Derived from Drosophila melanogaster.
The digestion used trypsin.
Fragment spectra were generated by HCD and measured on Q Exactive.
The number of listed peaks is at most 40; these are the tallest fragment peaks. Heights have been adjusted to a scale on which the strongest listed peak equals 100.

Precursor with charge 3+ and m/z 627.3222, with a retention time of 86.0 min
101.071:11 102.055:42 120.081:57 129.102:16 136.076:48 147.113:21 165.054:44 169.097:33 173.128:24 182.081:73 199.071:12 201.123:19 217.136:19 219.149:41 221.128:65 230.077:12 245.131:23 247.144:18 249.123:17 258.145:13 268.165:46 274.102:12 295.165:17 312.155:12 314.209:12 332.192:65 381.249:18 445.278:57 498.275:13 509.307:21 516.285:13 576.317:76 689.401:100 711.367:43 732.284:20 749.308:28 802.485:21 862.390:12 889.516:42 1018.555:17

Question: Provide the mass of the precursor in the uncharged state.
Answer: 1878.945 Da = 3 × (m/z − 1.00728).

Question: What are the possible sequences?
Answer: VFNDSGEIESIIMLGQK - confident

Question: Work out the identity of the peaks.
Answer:
101.071 imm Q
102.055 imm E
120.081 imm F
129.102 y1-H2O
147.113 y1
173.128 internal-SI-CO
201.123 internal-SI
217.136 internal-IM-CO
219.149 a2
230.077 internal-ND
245.131 internal-IM
247.144 b2
258.145 y2-NH3
274.102 internal-SGE
314.209 internal-SII
332.192 y3
445.278 y4
576.317 y5
689.401 y6
732.284 b7-NH3
749.308 b7
802.485 y7
862.390 b8
889.516 y8
1018.555 y9

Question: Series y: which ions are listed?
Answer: y1, y3, y4, y5, y6, y7, y8 and y9.

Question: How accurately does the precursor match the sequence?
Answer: theoretical_mz=627.3205; error=+2.7 ppm.

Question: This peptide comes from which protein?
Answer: DNA-binding protein modulo (mod, P13469), residues 439 to 455.